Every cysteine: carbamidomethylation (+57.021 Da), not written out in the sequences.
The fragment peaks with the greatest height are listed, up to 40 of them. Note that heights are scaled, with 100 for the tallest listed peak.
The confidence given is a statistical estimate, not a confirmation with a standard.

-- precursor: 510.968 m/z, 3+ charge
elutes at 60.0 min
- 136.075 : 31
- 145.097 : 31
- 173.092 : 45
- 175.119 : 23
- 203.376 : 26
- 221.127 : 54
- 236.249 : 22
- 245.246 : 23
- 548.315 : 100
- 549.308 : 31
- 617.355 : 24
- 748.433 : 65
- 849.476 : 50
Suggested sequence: TAVPSLLTSIYIPR
Confidence in the match: 90%
Mods: none
Elemental formula: C71H119N17O20
Intensity explained: 66%
Bonds covered: 5 of 13
From protein: Anaphase-promoting complex subunit 1 (mat-2, O18191)
Position in protein: 705-718
Taxon: Caenorhabditis elegans
Interpreted peaks:
mz,ion
548.32,y4
748.43,y6
849.48,y7
173.09,b2
145.10,a2
136.08,Imm-Y
175.12,y1

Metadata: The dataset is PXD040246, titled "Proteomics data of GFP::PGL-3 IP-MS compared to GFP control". Material from Caenorhabditis elegans was analysed. Immunoprecipitation-mass spectrometry was used to identify protein components of PGL granules in heat-stressed Caenorhabditis elegans embryos. GFP::PGL-3 was pulled down with GFP-Trap beads from extracts of embryos grown at 26 °C and compared with a GFP-only control pull-down. Recorded for this sample: material: embryos; treatment: heat stress (26 °C); extract: GFP-Trap immunoprecipitation. Cleaved with trypsin. Tandem mass spectra were obtained on Orbitrap Exploris 480 by means of HCD fragmentation.